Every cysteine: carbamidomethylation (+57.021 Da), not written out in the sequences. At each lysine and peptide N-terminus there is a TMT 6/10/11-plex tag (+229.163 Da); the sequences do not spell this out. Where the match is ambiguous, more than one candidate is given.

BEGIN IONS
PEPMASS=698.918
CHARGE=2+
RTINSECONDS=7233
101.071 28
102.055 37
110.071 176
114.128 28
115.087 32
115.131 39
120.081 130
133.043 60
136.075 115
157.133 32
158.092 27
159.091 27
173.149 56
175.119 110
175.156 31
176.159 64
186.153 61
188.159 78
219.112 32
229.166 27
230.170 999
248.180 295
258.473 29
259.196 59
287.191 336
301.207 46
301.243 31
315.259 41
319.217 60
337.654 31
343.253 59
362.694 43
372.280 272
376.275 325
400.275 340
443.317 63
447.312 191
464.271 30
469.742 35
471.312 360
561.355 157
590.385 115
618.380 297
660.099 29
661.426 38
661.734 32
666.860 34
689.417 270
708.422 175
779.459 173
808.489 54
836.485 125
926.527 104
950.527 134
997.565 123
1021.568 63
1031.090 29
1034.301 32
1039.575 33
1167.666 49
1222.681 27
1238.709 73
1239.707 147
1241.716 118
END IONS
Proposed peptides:
1. GIAFAFNAK, 99%
PTMs: only the fixed ones | Formula: C61[13C]8H107N13[15N]2O15 | Calculated monoisotopic mass: 1395.8280 Da | Protein match: Exportin-7 (Xpo7, Q9EPK7) | Residues: 728-736 | Measured neutral mass: 1395.821 Da | Order not shown by the fragments: none
Fragment assignments:
* 376.275 = y1
* 447.312 = y2
* 561.355 = y3
* 708.422 = y4
* 779.459 = y5
* 926.527 = y6
* 997.565 = y7
* 287.191 = b1
* 400.275 = b2
* 471.312 = b3
* 618.380 = b4
* 689.417 = b5
* 836.485 = b6
* 950.527 = b7
* 1021.568 = b8
* 259.196 = a1
* 372.280 = a2
* 443.317 = a3
* 590.385 = a4
* 661.426 = a5
* 808.489 = a6
* 219.112 = internal-AF
* 120.081 = immonium F
* 230.170 = whole tag

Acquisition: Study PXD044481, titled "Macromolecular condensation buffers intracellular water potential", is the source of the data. The specimen is from Mus musculus. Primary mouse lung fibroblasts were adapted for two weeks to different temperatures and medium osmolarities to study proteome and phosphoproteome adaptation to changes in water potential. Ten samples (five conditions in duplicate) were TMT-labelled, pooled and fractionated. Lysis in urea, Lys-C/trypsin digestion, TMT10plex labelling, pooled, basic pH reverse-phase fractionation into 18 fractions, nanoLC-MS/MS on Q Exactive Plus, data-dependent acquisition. Conditions of this sample: material: primary lung fibroblasts; tmt channels: control, hypoosmotic, hyperosmotic, low temperature, high temperature (duplicates) mixed in one run. Digestion protease: trypsin. The spectra were recorded with HCD fragmentation.